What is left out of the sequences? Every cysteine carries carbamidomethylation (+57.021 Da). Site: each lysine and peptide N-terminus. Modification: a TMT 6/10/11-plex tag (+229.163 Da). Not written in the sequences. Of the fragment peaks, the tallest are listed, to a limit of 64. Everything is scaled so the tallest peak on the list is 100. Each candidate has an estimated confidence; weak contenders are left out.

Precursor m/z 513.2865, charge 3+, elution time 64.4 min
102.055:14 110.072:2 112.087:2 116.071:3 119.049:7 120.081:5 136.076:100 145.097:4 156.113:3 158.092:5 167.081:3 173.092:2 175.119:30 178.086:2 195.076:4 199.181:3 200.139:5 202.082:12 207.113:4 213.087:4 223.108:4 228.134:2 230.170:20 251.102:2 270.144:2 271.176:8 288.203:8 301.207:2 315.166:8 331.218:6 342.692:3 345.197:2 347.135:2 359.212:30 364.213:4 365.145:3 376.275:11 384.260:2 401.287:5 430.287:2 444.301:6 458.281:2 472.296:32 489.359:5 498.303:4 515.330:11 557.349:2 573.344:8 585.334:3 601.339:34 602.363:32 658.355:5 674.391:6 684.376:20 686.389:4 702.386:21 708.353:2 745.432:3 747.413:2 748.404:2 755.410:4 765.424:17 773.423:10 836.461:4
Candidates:
* ELETAYSNLLR: 0.99
PTMs: only the fixed ones | Chemical formula: C65[13C]4H113N16[15N]O22 | Monoisotopic mass: 1536.8351 Da | Bonds covered: 10 of 10 | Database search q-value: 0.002 | Source protein: Myocilin (MYOC, Q99972) | Location: 137-147 | Order not shown by the fragments: none
Fragment annotation: 102.055 [immonium E] | 112.087 [immonium R-NH3] | 136.076 [immonium Y] | 145.097 [internal TA-CO] | 158.092 [y1-NH3] | 173.092 [internal TA] | 175.119 [y1] | 200.139 [internal NL-CO] | 202.082 [internal SN] | 223.108 [internal YS-CO] | 228.134 [internal NL] | 230.170 [tag ion] | 251.102 [internal YS] | 271.176 [y2-NH3] | 288.203 [y2] | 315.166 [internal SNL] | 331.218 [a1] | 347.135 [internal YSN-H2O] | 359.212 [b1] | 365.145 [internal YSN] | 384.260 [y3-NH3] | 401.287 [y3] | 444.301 [a2] | 472.296 [b2] | 498.303 [y4-NH3] | 515.330 [y4] | 573.344 [a3] | 585.334 [y5-NH3] | 601.339 [b3] | 602.363 [y5] | 674.391 [a4] | 684.376 [b4-H2O] | 702.386 [b4] | 745.432 [a5] | 747.413 [y6-H2O] | 748.404 [y6-NH3] | 755.410 [b5-H2O] | 765.424 [y6] | 773.423 [b5] | 836.461 [y7]

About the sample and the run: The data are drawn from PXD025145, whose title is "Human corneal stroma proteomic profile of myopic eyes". The analysed material came from Homo sapiens. Sample details: run type: fraction series; material: corneal stroma tissue (surgical lenticule); clinical group: myopia; tmt channels: low myopia (3 pools) and high myopia (3 pools); fraction: fraction 5. Cleavage enzyme: trypsin. Recorded with HCD fragmentation (instrument: Q Exactive).